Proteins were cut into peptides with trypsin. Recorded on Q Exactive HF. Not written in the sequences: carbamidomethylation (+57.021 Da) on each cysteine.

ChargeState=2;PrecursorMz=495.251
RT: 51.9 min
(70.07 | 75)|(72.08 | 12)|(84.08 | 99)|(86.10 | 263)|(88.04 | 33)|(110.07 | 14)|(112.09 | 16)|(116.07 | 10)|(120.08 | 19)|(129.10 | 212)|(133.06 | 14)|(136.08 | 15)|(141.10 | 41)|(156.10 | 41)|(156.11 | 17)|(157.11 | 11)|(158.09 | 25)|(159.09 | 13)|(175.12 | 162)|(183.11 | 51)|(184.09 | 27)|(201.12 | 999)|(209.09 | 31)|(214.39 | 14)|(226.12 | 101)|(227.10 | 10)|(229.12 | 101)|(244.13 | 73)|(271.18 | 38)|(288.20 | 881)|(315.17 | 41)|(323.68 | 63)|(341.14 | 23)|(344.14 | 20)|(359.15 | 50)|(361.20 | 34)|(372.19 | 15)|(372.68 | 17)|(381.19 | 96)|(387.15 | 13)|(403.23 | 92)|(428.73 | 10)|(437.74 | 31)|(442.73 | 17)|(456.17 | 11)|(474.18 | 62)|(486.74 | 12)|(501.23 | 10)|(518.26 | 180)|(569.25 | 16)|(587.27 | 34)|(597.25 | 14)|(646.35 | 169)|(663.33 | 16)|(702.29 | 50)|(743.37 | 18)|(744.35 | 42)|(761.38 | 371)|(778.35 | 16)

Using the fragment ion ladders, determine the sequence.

The precursor ion (m/z 495.251, charge 2+) has a neutral mass of 988.487 Da.

The y-ion series, read from the C-terminus, with a start of 19.018 (water plus a proton):
y1 175.12: +156.10 = R
y2 288.20: +113.08 = L/I
y3 403.23: +115.03 = D
y4 518.26: +115.03 = D
y5 646.35: +128.09 = K
y6 761.38: +115.03 = D
Last y -> MH+ (whole peptide): 228.11 = a mass that would fit D + L/I, or E + V

Beginning at a proton (1.007), read the b ions from the N-terminus:
b2 229.12: +228.11 = a mass that would fit D + L/I, or E + V, or M + P
b3 344.14: +115.02 = D
b5 587.27: +243.13 = a mass that would fit D + K, or R + S
b6 702.29: +115.02 = D
Mass difference, last b ion to MH+ minus H2O: 269.19 = a mass that would fit L/I + R

These singly charged ions give only part of the sequence: [228.11]DKDDLR. I and L are not distinguished.

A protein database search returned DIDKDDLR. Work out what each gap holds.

228.11 Da is DI, whose residues add up to 228.111.
Total: 988.483 Da calculated, 988.487 Da from the precursor.

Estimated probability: 99%
Marked peaks: [(84.08, "K-NH3 immonium"), (86.10, "L/I immonium"), (88.04, "a1"), (112.09, "R-NH3 immonium"), (157.11, "y1-H2O"), (158.09, "y1-NH3"), (175.12, "y1"), (201.12, "a2"), (229.12, "b2"), (244.13, "internal DK"), (271.18, "y2-NH3"), (288.20, "y2"), (315.17, "y5-NH3++"), (323.68, "y5++"), (344.14, "b3"), (359.15, "internal DKD"), (372.19, "y6-H2O++"), (372.68, "y6-NH3++"), (381.19, "y6++"), (403.23, "y3"), (428.73, "y7-H2O++"), (437.74, "y7++"), (474.18, "internal DKDD"), (486.74, "prec-NH3++"), (501.23, "y4-NH3"), (518.26, "y4"), (569.25, "b5-H2O"), (587.27, "b5"), (646.35, "y5"), (702.29, "b6"), (743.37, "y6-H2O"), (744.35, "y6-NH3"), (761.38, "y6")]